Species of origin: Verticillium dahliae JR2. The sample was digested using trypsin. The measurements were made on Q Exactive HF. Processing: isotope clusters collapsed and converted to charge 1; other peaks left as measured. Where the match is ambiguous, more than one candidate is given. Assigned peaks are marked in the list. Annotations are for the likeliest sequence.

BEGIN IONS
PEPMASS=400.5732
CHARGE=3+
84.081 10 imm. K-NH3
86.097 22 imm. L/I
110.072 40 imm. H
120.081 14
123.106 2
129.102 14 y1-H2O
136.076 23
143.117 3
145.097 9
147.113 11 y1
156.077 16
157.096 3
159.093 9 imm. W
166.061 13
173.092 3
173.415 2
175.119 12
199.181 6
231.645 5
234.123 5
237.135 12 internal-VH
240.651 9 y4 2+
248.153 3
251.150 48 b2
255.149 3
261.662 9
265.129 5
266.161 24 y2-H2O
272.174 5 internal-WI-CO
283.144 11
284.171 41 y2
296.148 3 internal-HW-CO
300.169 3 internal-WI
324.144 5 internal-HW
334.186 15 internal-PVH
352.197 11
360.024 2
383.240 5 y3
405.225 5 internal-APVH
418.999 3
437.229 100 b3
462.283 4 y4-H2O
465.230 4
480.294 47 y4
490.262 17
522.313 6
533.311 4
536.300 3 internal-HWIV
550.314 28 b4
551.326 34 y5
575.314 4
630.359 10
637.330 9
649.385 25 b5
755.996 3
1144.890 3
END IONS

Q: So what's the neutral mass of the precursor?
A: First m/z − 1.00728, then × 3: 1198.698 Da.

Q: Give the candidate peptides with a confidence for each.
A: IHWIVAPVHK, 99%

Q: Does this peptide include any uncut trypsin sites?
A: Zero missed sites.

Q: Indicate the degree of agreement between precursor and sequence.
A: The mass error is +0.2 ppm, as the calculated m/z is 400.5731.

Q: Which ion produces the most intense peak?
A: The peak at m/z 437.229 is b3: the first 3 residues (IHW), charge 1+.